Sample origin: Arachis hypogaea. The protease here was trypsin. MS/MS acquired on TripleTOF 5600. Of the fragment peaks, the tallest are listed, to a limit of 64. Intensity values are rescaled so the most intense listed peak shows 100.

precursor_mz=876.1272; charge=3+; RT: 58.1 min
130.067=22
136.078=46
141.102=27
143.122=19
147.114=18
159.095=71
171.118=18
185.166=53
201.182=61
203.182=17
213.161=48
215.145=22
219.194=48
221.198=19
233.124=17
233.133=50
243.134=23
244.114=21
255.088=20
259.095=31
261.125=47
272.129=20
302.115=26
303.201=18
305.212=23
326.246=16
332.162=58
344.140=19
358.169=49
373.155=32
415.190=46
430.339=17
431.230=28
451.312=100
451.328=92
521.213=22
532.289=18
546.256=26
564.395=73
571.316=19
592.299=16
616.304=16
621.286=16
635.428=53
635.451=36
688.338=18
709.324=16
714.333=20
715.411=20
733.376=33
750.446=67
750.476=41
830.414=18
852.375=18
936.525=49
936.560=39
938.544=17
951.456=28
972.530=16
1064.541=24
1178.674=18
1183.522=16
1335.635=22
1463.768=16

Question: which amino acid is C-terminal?
Lysine [K].

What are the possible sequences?
LVIEDYPYAVDGLEIWDAIK[iTRAQ8plex] (0.99)

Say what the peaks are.
y1 at 451.312 | y2 at 564.395 | internal PYA at 332.162 | a2 at 185.166 | y3 at 635.428 | b2 at 213.161 | Imm-Y at 136.078 | y4 at 750.476 | y5 at 936.560 | b6 at 733.376 | internal PYAV at 431.230 | internal PYAVD at 546.256 | b9 at 1064.541 | tag ion at 305.212 | b12 at 1335.635 | b7 at 830.414 | y7 at 1178.674 | b3 at 326.246